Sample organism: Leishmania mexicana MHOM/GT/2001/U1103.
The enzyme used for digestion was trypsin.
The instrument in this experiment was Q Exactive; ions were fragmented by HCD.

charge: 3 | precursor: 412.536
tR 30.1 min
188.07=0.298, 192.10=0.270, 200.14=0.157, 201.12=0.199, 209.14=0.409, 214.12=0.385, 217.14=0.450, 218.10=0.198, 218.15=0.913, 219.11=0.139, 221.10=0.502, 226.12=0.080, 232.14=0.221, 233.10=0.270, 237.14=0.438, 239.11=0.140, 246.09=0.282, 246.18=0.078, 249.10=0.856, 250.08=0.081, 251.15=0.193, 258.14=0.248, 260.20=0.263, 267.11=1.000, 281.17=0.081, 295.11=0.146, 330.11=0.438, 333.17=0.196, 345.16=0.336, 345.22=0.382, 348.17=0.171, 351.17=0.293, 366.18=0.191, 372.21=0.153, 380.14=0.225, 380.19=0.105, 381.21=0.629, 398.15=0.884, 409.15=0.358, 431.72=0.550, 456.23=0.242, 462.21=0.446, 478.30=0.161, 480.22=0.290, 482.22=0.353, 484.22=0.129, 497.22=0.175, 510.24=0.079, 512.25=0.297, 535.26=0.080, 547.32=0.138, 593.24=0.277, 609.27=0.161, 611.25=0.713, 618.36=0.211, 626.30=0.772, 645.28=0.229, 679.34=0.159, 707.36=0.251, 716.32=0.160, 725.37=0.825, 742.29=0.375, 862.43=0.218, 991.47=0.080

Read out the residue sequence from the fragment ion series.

Converting the precursor at m/z 412.536 (3+) to neutral mass gives 1234.586 Da.

y series from the C-terminal end, starting value H2O + H+ (19.018):
y2 218.15: +199.13 = possibly A + K
y3 381.21: +163.06 = Y
y4 512.25: +131.04 = M
y5 626.30: +114.05 = N
y6 725.37: +99.07 = V
y7 862.43: +137.06 = H
y8 991.47: +129.04 = E
Delta (MH+ - last y): 244.12 = possibly F + P, or L/I + M

From these steps alone: [gap 244.12]EHVNMY[gap 199.13].

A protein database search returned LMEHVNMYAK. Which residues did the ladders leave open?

244.12: LM, 244.125 by calculation
199.13: AK, 199.132 by calculation
Its calculated mass is 1234.584 Da, and the precursor gives 1234.586.

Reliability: very high
Fragment annotation: 200.14 (y2-H2O) | 201.12 (y2-NH3) | 217.14 (a2) | 218.15 (y2) | 345.16 (int. VNM) | 348.17 (int. EHV-H2O) | 351.17 (int. HVN) | 366.18 (int. EHV) | 380.14 (int. MEH-H2O) | 381.21 (y3) | 398.15 (int. MEH) | 409.15 (int. NMY) | 431.72 (y7++) | 482.22 (int. HVNM) | 497.22 (int. MEHV) | 512.25 (y4) | 609.27 (y5-NH3) | 626.30 (y5) | 725.37 (y6) | 862.43 (y7) | 991.47 (y8)